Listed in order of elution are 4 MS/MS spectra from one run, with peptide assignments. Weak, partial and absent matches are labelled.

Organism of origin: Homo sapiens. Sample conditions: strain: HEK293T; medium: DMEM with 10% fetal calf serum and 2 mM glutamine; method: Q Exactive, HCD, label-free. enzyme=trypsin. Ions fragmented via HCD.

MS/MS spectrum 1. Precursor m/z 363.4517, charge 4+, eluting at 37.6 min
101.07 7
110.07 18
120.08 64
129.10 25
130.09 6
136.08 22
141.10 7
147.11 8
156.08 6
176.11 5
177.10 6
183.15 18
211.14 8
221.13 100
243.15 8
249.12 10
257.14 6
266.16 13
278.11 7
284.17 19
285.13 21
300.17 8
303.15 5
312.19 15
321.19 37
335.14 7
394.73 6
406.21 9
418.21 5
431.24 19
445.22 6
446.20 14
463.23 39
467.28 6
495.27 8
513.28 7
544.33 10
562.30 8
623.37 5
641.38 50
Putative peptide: KNYGVTFPIFHK
Conf.: 99%
Close rivals: none close
Explained intensity: 87% | Source protein: Probable glutathione peroxidase 8 (GPX8, Q8TED1) | Organism: Homo sapiens
Fragment annotation: 147.11 -> y(1) | 284.17 -> y(2) | 431.24 -> y(3) | 544.33 -> y(4) | 641.38 -> y(5) | 321.19 -> y(5)^2+ | 394.73 -> y(6)^2+ | 243.15 -> b(2) | 406.21 -> b(3) | 463.23 -> b(4) | 562.30 -> b(5) | 129.10 -> y(1)-H2O | 130.09 -> y(1)-NH3 | 266.16 -> y(2)-H2O | 445.22 -> b(4)-H2O | 446.20 -> b(4)-NH3 | 183.15 -> int(PI-CO) | 211.14 -> int(PI) | 221.13 -> int(TF-CO) | 249.12 -> int(TF) | 257.14 -> int(FH-CO) | 278.11 -> int(NY) | 285.13 -> int(FH) | 335.14 -> int(NYG) | 495.27 -> int(PIFH) | 110.07 -> imm H | 120.08 -> imm F | 136.08 -> imm Y

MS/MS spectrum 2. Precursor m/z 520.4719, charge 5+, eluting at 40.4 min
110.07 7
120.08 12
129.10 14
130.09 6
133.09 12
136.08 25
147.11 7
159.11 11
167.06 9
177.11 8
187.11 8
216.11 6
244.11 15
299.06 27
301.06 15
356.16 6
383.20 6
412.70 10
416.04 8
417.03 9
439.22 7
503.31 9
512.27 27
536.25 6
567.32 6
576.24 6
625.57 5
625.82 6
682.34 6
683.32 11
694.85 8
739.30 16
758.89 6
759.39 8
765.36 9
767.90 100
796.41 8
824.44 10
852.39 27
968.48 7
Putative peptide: VSSTHYYLLPERPPYLDKYEK
Conf.: 90%
Close rivals: none close
Explained intensity: 50% | Source protein: ERBB receptor feedback inhibitor 1 (ERRFI1, Q9UJM3) | Organism: Homo sapiens
Fragment annotation: 147.11 -> y(1) | 439.22 -> y(3) | 567.32 -> y(4) | 682.34 -> y(5) | 767.90 -> y(12)^2+ | 512.27 -> y(12)^3+ | 824.44 -> y(13)^2+ | 187.11 -> b(2) | 129.10 -> y(1)-H2O | 130.09 -> y(1)-NH3 | 758.89 -> y(12)-H2O^2+ | 159.11 -> a(2) | 383.20 -> int(PER) | 110.07 -> imm H | 136.08 -> imm Y | 759.39 -> y(12)-H2O^2+ 13C

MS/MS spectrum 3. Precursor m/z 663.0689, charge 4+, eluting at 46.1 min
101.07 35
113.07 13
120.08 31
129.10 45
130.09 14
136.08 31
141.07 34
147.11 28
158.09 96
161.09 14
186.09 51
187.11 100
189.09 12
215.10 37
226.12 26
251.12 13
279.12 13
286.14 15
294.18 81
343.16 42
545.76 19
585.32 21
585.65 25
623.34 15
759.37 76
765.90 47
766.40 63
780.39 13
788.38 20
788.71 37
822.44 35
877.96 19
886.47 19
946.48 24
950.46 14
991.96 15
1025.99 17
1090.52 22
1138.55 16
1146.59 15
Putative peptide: NATSPQVQRPSFMDYFDKQDFK
Conf.: 90%
Close rivals: none close
Explained intensity: 57% | Source protein: Serine/threonine-protein kinase 3 (STK3, Q13188) | Organism: Homo sapiens
Fragment annotation: 147.11 -> y(1) | 294.18 -> y(2) | 780.39 -> y(6) | 1090.52 -> y(8) | 545.76 -> y(8)^2+ | 1025.99 -> y(16)^2+ | 1138.55 -> y(18)^2+ | 759.37 -> y(18)^3+ | 788.38 -> y(19)^3+ | 186.09 -> b(2) | 129.10 -> y(1)-H2O | 130.09 -> y(1)-NH3 | 158.09 -> a(2) | 161.09 -> int(TS-CO) | 189.09 -> int(TS) | 226.12 -> int(PQ) | 251.12 -> int(FM-CO) | 279.12 -> int(FM) | 286.14 -> int(TSP) | 101.07 -> imm Q | 120.08 -> imm F | 136.08 -> imm Y | 788.71 -> y(19)^3+ 13C

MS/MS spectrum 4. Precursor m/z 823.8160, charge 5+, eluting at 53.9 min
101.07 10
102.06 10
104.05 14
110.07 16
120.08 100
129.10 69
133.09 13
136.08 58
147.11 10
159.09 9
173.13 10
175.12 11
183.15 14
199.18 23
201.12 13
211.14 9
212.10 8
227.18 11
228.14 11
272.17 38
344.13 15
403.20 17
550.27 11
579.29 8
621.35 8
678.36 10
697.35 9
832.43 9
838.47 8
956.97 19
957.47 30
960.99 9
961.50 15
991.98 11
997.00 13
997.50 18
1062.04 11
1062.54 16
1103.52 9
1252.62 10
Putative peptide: LIKNNASTDYDLSDKSINPLGGFVHYGEVTNDFVMLK
Conf.: 60%
Close rivals: something unlisted (prob. 40%)
Fragment annotation: 147.11 -> y(1) | 1252.62 -> y(11) | 956.97 -> y(17)^2+ | 1062.04 -> y(19)^2+ | 227.18 -> b(2) | 997.00 -> b(18)^2+ | 697.35 -> b(19)^3+ | 129.10 -> y(1)-H2O | 199.18 -> a(2) | 173.13 -> int(LS-CO) | 183.15 -> int(PL-CO) | 201.12 -> int(LS) | 211.14 -> int(PL) | 212.10 -> int(NP) | 228.14 -> int(IN) | 102.06 -> imm E | 104.05 -> imm M | 110.07 -> imm H | 120.08 -> imm F | 136.08 -> imm Y | 957.47 -> y(17)^2+ 13C | 997.50 -> b(18)^2+ 13C | 1062.54 -> y(19)^2+ 13C